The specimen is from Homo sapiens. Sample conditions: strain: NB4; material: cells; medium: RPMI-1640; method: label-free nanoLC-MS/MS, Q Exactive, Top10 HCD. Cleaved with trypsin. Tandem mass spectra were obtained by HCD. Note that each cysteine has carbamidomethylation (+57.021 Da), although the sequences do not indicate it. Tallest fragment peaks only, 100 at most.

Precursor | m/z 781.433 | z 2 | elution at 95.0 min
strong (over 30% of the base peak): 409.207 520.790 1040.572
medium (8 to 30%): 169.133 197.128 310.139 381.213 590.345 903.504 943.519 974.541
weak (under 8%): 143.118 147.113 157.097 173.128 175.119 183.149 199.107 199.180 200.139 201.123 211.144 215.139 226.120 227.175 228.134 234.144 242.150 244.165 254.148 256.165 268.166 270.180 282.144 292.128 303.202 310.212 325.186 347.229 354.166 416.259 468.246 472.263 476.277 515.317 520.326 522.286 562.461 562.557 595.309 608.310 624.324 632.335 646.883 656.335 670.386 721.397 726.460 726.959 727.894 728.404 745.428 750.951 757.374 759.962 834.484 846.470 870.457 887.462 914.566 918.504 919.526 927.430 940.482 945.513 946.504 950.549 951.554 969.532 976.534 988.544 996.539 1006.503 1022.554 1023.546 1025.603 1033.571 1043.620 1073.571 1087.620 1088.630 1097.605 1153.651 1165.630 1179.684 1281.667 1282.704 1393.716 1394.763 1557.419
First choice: (-17.03)-QTPVLPPTITDQIR
Reliability: confident
Monoisotopic mass: 1560.8512 Da; From protein: General transcription factor IIH subunit 4 (GTF2H4, Q92759); Neutral mass: 1560.851 Da
Interpreted peaks: internal-PV-CO = 169.133, y_1 = 175.119, internal-LP-CO = 183.149, internal-PV = 197.128, internal-TP = 199.107, internal-LP = 211.144, internal-TI = 215.139, internal-QI = 242.150, a_3 = 282.144, b_3-H2O = 292.128, b_3 = 310.139, internal-PVL = 310.212, a_4 = 381.213, b_4 = 409.207, y_3 = 416.259, y_8(2+) = 472.263, y_9(2+) = 520.790, b_5 = 522.286, y_5 = 632.335, y_7 = 846.470, y_8 = 943.519, y_9-H2O = 1022.554, y_9-NH3 = 1023.546, y_9 = 1040.572, y_10 = 1153.651